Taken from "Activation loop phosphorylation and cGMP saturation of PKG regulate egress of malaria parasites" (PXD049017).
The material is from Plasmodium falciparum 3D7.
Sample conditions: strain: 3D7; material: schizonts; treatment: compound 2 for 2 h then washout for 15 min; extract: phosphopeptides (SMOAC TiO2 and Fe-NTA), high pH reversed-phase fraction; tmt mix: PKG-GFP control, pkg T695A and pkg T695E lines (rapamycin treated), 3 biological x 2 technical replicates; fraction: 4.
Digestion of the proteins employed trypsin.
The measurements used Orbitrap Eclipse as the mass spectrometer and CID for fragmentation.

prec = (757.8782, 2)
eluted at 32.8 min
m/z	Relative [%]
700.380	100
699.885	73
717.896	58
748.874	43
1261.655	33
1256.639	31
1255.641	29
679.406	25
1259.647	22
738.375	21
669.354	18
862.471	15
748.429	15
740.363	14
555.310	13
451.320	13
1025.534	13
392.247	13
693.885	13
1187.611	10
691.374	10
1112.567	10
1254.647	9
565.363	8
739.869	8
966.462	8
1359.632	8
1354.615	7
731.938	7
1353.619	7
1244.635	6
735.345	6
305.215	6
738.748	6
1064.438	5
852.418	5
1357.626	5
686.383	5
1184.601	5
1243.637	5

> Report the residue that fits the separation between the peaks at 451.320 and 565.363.
Gap: 114.043 | Match: asparagine (N) | Residue mass: 114.043

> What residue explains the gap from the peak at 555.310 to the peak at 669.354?
That is a gap of 114.044, so it matches asparagine (N) (residue mass 114.043).

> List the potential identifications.
(+304.21)-SYNS(+79.97)NNK(+304.21) (0.99)

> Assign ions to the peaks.
* 305.22 = whole tag
* 392.25 = b1
* 451.32 = y1
* 555.31 = b2
* 565.36 = y2
* 669.35 = b3
* 679.41 = y3
* 738.38 = b4-H3PO4
* 748.43 = y4-H3PO4
* 748.87 = p-H2O++
* 852.42 = b5-H3PO4
* 862.47 = y5-H3PO4
* 966.46 = b6-H3PO4
* 1025.53 = y6-H3PO4
* 1064.44 = b6